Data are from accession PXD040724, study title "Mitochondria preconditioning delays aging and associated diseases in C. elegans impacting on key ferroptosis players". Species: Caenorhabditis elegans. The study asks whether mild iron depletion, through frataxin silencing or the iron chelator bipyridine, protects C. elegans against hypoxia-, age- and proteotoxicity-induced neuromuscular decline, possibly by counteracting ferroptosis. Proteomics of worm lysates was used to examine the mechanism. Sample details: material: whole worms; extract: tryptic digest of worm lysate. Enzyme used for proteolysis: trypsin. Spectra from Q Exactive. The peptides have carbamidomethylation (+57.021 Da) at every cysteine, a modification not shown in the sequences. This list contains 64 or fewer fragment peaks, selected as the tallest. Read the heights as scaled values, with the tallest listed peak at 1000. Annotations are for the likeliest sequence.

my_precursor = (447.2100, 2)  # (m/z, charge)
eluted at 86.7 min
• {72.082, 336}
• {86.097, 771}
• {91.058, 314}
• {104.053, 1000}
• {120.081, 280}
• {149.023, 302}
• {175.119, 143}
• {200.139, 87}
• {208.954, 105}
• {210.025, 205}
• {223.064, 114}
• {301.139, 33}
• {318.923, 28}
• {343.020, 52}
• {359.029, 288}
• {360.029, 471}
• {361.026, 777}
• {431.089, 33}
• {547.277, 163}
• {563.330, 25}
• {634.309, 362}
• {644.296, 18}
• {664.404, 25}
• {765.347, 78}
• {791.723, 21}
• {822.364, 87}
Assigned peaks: 104.053 [imm(M)]; 175.119 [y1]; 547.277 [y3]; 634.309 [y4]; 765.347 [y5]; 822.364 [y6]
Possible peptides:
1. AGMSWWR (near certain)
Mods: none; Elemental formula: C41H56N12O9S; Theoretical neutral mass: 892.4014 Da; Explained intensity: 30%; Bond coverage: 5 of 6; Precursor neutral mass: 892.405 Da